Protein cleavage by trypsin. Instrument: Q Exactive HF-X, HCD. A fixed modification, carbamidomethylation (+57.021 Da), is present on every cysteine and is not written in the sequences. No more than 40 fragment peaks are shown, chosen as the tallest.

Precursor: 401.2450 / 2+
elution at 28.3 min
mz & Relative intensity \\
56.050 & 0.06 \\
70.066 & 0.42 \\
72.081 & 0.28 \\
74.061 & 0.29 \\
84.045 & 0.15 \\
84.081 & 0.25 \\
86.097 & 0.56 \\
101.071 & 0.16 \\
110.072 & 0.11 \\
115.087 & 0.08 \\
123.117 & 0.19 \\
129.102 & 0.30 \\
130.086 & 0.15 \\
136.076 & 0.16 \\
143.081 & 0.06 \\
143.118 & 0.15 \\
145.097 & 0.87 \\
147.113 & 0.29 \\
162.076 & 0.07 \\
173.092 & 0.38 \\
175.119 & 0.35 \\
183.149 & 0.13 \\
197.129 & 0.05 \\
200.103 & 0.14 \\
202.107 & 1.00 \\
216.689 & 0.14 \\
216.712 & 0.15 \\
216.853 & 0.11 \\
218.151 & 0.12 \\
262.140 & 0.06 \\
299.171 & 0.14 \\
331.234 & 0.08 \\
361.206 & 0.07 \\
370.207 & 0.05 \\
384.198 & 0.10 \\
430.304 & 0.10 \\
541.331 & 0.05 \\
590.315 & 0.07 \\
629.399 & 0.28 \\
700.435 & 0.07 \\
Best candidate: TAAQVLAK (prob. 99%)
PTMs: none
Elemental formula: C35H64N10O11
Theoretical neutral mass: 800.4756 Da
Bond coverage: 6 of 7
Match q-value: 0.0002
Order not shown by the fragments: A3-Q4
Ions assigned: 72.081 Imm-V | 74.061 a1 | 84.045 Imm-Q-NH3 | 84.081 Imm-K-NH3 | 86.097 Imm-L/I | 101.071 Imm-Q | 115.087 int(AA-CO) | 129.102 y1-H2O | 130.086 y1-NH3 | 143.081 int(AA) | 145.097 a2 | 147.113 y1 | 173.092 b2 | 200.103 int(AQ) | 218.151 y2 | 299.171 int(AQV) | 331.234 y3 | 370.207 int(AAQV) | 430.304 y4 | 541.331 y5-NH3 | 629.399 y6 | 700.435 y7